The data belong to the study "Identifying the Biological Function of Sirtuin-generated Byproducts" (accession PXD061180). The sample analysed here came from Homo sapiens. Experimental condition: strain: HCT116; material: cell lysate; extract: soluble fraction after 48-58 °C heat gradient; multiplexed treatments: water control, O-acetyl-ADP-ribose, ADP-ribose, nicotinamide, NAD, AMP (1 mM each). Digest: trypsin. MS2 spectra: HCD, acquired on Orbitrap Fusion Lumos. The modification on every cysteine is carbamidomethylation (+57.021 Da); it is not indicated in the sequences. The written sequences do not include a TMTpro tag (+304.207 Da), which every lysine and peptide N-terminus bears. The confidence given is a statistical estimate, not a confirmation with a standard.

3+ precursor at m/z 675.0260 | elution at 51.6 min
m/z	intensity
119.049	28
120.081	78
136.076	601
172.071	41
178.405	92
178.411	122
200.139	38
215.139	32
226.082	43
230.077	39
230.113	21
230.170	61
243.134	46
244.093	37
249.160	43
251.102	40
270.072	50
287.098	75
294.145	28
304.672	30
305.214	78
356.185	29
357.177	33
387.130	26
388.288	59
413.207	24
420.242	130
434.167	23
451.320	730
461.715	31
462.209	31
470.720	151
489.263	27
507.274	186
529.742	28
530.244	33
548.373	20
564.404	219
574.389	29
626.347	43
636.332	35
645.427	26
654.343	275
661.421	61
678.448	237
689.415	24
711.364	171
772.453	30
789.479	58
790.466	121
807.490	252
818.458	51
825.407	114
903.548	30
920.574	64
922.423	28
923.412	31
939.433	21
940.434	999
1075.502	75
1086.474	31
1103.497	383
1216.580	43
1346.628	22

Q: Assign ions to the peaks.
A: y1 = 451.320 | y2 = 564.404 | y3 = 678.448 | y4 = 807.490 | y5 = 920.574 | b1 = 420.242 | b2 = 507.274 | b3 = 654.343 | b4 = 711.364 | b5 = 825.407 | b6 = 940.434 | b7 = 1103.497 | b8 = 1216.580 | y3-NH3 = 661.421 | y4-H2O = 789.479 | y4-NH3 = 790.466 | y5-NH3 = 903.548 | b2-H2O = 489.263 | b3-H2O = 636.332 | b6-H2O = 922.423 | b6-NH3 = 923.412 | b7-NH3 = 1086.474 | a3 = 626.347 | a7 = 1075.502 | int(GN) = 172.071 | int(IE-CO) = 215.139 | int(EN-H2O) = 226.082 | int(ND) = 230.077 | int(IE) = 243.134 | int(EN) = 244.093 | int(GND) = 287.098 | int(IEN) = 357.177 | int(FGND) = 434.167 | immonium F = 120.081 | immonium Y = 136.076 | intact tag = 305.214

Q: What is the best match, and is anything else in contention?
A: {"DSFGNDYIENLK": 0.99}

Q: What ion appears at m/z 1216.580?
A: That peak, m/z 1216.580, is b8: the first 8 residues (DSFGNDYI), charge 1+.